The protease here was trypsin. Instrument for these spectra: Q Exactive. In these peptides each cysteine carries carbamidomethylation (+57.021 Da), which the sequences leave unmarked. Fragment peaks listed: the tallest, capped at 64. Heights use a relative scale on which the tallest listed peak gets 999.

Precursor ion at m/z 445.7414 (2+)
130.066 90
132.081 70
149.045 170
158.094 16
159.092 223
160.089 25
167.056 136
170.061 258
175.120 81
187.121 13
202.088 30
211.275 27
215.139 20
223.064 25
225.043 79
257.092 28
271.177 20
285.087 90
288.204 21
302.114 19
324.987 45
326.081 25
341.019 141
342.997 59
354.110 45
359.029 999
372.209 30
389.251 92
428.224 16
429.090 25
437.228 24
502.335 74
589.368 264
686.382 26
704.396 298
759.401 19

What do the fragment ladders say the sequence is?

The neutral mass calculated from the precursor m/z 445.7414 and charge 2+ is 889.468 Da.

y series | from C-terminus | start H2O + H+ (19.018):
y1 175.120: +156.102 = R
y2 288.204: +113.084 = L/I
y3 389.251: +101.047 = T
y4 502.335: +113.084 = L/I
y5 589.368: +87.033 = S
y6 704.396: +115.028 = D
From: last y ion; to: whole peptide (MH+); difference: 186.08 = W

The spectrum matches WDSITLR, whose calculated mass is 889.466 Da. Caveat: nothing in these steps tells L from I.

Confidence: 0.99
Peak assignments: 158.094 -> y1-NH3, 159.092 -> immonium W, 175.120 -> y1, 271.177 -> y2-NH3, 288.204 -> y2, 302.114 -> b2, 389.251 -> y3, 437.228 -> p-NH3 2+, 502.335 -> y4, 589.368 -> y5, 686.382 -> y6-H2O, 704.396 -> y6